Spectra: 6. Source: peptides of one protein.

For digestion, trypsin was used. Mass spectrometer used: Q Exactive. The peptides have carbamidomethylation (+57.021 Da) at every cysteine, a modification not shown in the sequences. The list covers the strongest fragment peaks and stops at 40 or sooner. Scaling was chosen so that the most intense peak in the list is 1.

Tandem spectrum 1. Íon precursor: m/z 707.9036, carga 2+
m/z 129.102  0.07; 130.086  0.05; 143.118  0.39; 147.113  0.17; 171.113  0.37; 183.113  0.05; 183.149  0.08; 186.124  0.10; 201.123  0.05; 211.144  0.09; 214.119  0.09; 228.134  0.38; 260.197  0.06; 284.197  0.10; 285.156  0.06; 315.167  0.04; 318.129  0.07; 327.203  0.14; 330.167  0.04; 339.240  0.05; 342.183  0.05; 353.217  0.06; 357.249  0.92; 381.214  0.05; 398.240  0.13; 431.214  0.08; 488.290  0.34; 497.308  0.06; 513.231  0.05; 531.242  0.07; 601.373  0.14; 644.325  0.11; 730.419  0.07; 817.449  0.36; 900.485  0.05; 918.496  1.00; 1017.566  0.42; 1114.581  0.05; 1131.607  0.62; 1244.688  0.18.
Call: AVINVTSEIMPLK
Confidence: 0.99
Also possible: none
What each peak is: 918.50 -> y8, 357.25 -> y3, 1131.61 -> y10, 1017.57 -> y9, 143.12 -> a2, 228.13 -> int IN, 171.11 -> b2, 817.45 -> y7, 488.29 -> y4, 1244.69 -> y11, 147.11 -> y1, 601.37 -> y5, 327.20 -> int VIN, 398.24 -> b4, 186.12 -> int NV-CO, 284.20 -> b3, 214.12 -> int NV, 211.14 -> int PL, 431.21 -> int TSEI, 183.15 -> int PL-CO, 129.10 -> y1-H2O, 318.13 -> int TSE, 730.42 -> y6, 497.31 -> b5, 260.20 -> y2, 900.49 -> y8-H2O, 342.18 -> int IMP, 130.09 -> y1-NH3, 1114.58 -> y10-NH3, 183.11 -> int VT-H2O, 381.21 -> b4-NH3, 339.24 -> y3-H2O, 201.12 -> int VT, 315.17 -> int NVT, 330.17 -> int SEI

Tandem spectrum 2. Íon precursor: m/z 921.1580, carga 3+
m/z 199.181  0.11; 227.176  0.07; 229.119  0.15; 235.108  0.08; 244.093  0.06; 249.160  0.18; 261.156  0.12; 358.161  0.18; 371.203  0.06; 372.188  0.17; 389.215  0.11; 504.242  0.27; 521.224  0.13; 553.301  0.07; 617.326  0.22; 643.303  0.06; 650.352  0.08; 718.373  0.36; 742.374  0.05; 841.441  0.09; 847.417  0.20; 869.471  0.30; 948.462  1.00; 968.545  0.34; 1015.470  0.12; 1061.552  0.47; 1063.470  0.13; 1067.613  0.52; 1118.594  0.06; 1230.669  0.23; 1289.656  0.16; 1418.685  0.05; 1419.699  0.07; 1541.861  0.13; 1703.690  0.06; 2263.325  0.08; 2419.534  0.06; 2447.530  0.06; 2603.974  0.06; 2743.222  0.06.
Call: ILKDNGVEVVYLEDLITETLDQNK
Confidence: 0.99
Also possible: none
What each peak is: 948.46 -> y8, 1067.61 -> b10, 1061.55 -> y9, 718.37 -> y6, 968.55 -> b9, 869.47 -> b8, 504.24 -> y4, 1230.67 -> b11, 617.33 -> y5, 847.42 -> y7, 358.16 -> int LED, 372.19 -> y3-NH3, 1289.66 -> y11, 229.12 -> int VE, 521.22 -> int YLED, 261.16 -> y2, 389.22 -> y3, 199.18 -> a2, 227.18 -> b2, 1419.70 -> y12 13C, 244.09 -> int DQ, 371.20 -> y3-H2O, 1418.69 -> y12

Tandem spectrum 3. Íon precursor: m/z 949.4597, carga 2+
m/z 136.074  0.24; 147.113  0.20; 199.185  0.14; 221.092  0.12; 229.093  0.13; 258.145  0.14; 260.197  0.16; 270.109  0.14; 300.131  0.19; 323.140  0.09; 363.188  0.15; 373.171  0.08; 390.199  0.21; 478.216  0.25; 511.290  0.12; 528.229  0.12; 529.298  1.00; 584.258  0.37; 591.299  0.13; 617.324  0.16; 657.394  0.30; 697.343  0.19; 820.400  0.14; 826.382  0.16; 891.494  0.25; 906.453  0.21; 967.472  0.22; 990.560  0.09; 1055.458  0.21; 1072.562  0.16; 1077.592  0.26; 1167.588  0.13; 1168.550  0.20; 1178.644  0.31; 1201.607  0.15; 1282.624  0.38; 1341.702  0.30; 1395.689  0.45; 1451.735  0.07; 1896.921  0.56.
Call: AFM[Oxidation]HLDTVFTQIDTDK
Confidence: 0.90
Also possible: YGMGFYTSVAYKPGDLK picked at isotope +1, probability 0.05
The evidence is split between these peptides.
What each peak is (first sequence): 1395.69 -> y12, 1282.62 -> y11, 478.22 -> y4, 967.47 -> y8, 147.11 -> y1, 363.19 -> y3, 820.40 -> y7, 1167.59 -> y10, 591.30 -> y5
Another precursor seems to contribute: NNAFHIEGGDILNINEK/2 at m/z 949.47, with 229.09 -> b2, 300.13 -> b3, 390.20 -> y3, 584.26 -> b5, 617.32 -> y5, 697.34 -> b6, 826.38 -> b7, 1055.46 -> b10, 1072.56 -> y10, 1201.61 -> y11

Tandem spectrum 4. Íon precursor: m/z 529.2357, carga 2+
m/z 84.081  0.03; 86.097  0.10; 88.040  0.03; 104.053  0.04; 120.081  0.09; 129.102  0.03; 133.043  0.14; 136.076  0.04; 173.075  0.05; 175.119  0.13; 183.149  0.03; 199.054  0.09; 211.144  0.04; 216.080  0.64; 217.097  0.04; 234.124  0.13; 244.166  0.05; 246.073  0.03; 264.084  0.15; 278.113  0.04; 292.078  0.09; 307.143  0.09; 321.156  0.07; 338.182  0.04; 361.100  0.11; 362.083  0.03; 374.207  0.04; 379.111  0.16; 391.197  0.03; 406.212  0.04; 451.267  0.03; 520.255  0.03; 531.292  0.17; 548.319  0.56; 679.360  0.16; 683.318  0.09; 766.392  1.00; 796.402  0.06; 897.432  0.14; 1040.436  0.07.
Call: CMSMPLYR
Confidence: 0.99
Also possible: none
What each peak is: 766.39 -> y6, 548.32 -> y4, 531.29 -> y4-NH3, 379.11 -> b3, 679.36 -> y5, 264.08 -> a2, 133.04 -> a1, 897.43 -> y7, 175.12 -> y1, 361.10 -> b3-H2O, 86.10 -> immonium L/I, 292.08 -> b2, 321.16 -> y2-NH3, 211.14 -> int PL, 374.21 -> int PLY, 338.18 -> y2, 136.08 -> immonium Y, 104.05 -> immonium M, 183.15 -> int PL-CO, 451.27 -> y3
Another precursor seems to contribute: NFLYNVCK/2 at m/z 529.26, with 307.14 -> y2, 406.21 -> y3, 520.26 -> y4, 683.32 -> y5, 796.40 -> y6

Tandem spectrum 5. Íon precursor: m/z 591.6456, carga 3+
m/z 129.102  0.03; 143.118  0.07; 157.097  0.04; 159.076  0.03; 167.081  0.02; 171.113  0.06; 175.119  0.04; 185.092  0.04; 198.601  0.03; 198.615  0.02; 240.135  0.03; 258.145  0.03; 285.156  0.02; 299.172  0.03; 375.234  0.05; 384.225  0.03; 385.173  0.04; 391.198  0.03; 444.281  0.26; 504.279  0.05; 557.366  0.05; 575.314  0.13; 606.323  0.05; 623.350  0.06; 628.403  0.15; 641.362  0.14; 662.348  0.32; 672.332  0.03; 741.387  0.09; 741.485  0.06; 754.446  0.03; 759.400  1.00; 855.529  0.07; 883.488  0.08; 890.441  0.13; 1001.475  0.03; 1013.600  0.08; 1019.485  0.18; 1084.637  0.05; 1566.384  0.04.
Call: EKGLNVIEMPSAELSR
Confidence: 0.99
Also possible: none
What each peak is: 759.40 -> y7, 662.35 -> y6, 1019.49 -> y9, 641.36 -> b6, 575.31 -> y5, 890.44 -> y8, 741.39 -> y7-H2O, 883.49 -> b8, 623.35 -> b6-H2O, 375.23 -> y3, 504.28 -> y4, 185.09 -> int PS, 385.17 -> int PSAE, 175.12 -> y1, 157.10 -> int PS-CO, 240.14 -> b2-H2O, 1001.48 -> y9-H2O, 159.08 -> int SA, 258.15 -> b2, 384.23 -> int GLNV, 754.45 -> b7, 285.16 -> int GLN, 167.08 -> int PS-H2O
Another precursor seems to contribute: VASANLALPSLK/2 at m/z 592.36, with 171.11 -> b2, 444.28 -> y4, 557.37 -> y5, 628.40 -> y6, 741.49 -> y7, 855.53 -> y8, 1013.60 -> y10, 1084.64 -> y11

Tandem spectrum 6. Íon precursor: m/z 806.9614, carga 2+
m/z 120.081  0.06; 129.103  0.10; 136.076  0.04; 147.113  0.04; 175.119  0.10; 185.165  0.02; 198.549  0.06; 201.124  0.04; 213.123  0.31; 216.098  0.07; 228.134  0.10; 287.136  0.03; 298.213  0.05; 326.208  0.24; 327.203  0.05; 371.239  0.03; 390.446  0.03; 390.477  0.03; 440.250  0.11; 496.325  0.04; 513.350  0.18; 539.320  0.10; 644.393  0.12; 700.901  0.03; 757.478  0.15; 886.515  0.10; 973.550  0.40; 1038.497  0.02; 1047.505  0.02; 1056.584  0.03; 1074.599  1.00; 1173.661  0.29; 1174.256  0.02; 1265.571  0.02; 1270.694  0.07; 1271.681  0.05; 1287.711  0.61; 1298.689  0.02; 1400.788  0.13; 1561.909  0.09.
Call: [Acetyl]-AVINVTSEIMPLKR
Confidence: 0.99
Also possible: none
What each peak is: 1074.60 -> y9, 1287.71 -> y11, 973.55 -> y8, 213.12 -> b2, 1173.66 -> y10, 326.21 -> b3, 513.35 -> y4, 757.48 -> y6, 1400.79 -> y12, 644.39 -> y5, 440.25 -> b4, 886.52 -> y7, 175.12 -> y1, 539.32 -> b5, 228.13 -> int IN, 1270.69 -> y11-NH3, 298.21 -> a3, 327.20 -> int VIN, 201.12 -> int VT, 496.33 -> y4-NH3, 700.90 -> y12++, 1056.58 -> y9-H2O

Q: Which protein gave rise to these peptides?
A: Arginine deiminase (arcA, A0AAE6IX00, Treponema phagedenis).

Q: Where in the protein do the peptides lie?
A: AVINVTSEIMPLK (2-14), AVINVTSEIMPLKR (2-15), ILKDNGVEVVYLEDLITETLDQNK (57-80), AFMHLDTVFTQIDTDK (268-283), EKGLNVIEMPSAELSR (376-391), CMSMPLYR (398-405).

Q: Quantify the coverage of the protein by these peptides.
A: Residue count: 78 covered of 407 total (19%).